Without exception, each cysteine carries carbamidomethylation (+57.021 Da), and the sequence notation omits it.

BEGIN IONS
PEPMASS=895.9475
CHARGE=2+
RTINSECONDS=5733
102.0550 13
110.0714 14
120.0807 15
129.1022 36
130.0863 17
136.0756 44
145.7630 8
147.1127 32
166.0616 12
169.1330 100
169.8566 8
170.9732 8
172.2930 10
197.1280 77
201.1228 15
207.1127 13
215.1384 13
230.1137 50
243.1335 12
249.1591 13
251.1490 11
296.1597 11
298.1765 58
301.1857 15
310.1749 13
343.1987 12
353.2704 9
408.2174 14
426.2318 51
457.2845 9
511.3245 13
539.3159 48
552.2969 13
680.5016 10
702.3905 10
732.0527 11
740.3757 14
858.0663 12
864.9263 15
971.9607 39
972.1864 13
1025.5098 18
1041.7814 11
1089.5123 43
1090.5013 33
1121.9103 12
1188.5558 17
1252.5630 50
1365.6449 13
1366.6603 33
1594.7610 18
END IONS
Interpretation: PVTQLYTM[+15.9949]TSTLEYK - 99%
Elemental formula: C80H127N17O27S
Theoretical neutral mass: 1789.8808 Da
Source protein: CD166 antigen (ALCAM, Q13740)
Taxon: Homo sapiens
Peaks accounted for: 102.0550 = E immonium, 129.1022 = y1-H2O, 130.0863 = y1-NH3, 136.0756 = Y immonium, 147.1127 = y1, 169.1330 = a2, 197.1280 = b2, 201.1228 = int. VT, 215.1384 = int. TL, 230.1137 = int. TQ, 243.1335 = int. LE, 298.1765 = b3, 310.1749 = y2, 343.1987 = int. TQL, 408.2174 = b4-H2O, 426.2318 = b4, 511.3245 = a5, 539.3159 = b5, 552.2969 = y4, 702.3905 = b6, 740.3757 = y6, 1025.5098 = y9-CH4SO, 1089.5123 = y9, 1252.5630 = y10, 1365.6449 = y11, 1594.7610 = y13

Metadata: Source species: Homo sapiens. Recorded for this sample: method: Q Exactive, LC-MS/MS. Fragmentation technique: HCD.